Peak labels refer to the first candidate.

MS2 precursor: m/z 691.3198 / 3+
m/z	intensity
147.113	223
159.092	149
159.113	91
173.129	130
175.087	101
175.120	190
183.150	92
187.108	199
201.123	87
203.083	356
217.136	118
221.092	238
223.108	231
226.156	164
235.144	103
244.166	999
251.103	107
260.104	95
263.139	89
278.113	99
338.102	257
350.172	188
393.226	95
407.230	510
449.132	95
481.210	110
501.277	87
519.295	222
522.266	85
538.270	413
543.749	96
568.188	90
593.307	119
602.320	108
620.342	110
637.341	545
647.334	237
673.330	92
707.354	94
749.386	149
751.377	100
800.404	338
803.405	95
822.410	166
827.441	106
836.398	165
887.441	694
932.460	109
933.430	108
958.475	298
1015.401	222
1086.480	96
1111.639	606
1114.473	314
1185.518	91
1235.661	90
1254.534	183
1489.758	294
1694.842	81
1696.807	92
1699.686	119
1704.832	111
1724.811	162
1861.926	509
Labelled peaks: y1+ +K = 147.113 | y2+ +P = 244.166 | y3+ +Y = 407.230 | y4+ +M = 538.270 | y5+ +V = 637.341 | y6+ +Y = 800.404 | y7+ +S = 887.441 | y8+ +A = 958.475 | b5+ = 519.295 | b6+ +T = 620.342 | b7+ +E = 749.386 | b9+ +C[Trioxidation]D = 1015.401 | b10+ +V = 1114.473 | b11+ +A = 1185.518 | y2-H2O+ = 226.156 | b12-H2O+ = 1254.534 | a10+ = 1086.480 | internal-SV-CO = 159.113 | internal-VT-CO = 173.129 | internal-SV = 187.108 | internal-VT = 201.123 | internal-SY-CO = 223.108 | internal-YV-CO = 235.144 | internal-SY = 251.103 | internal-YV = 263.139 | internal-SYV = 350.172 | internal-SYVM = 481.210
Call: KFGSVTEC[Trioxidation]DVASYVMYPK
Confidence in the match: 0.90
Formula: C91H138N20O31S2
Monoisotopic mass: 2070.9278 Da
Mass error: +4.7 ppm
Share of listed intensity explained: 54%
Backbone bonds with an ion: 12 of 17
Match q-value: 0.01
From protein: Pyruvate carboxylase (SMACR_05967, A0A8S8ZUM7)
Taxon: Sordaria macrospora
Measured neutral mass: 2070.938 Da

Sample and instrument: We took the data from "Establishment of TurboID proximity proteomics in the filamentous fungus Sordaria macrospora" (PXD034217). Taxon: Sordaria macrospora. Experimental condition: material: mycelium; medium: Sordaria Westergaard's medium with 50 nM biotin and 40 mg/L arginine; time: 4 days growth; treatment: biotin boost 10 µM, 30 min; extract: biotin affinity purification (Strep-Tactin). Digestion: trypsin. Instrument | Q Exactive HF. Where isotope peaks gave a fragment's charge, it was converted to its singly charged m/z.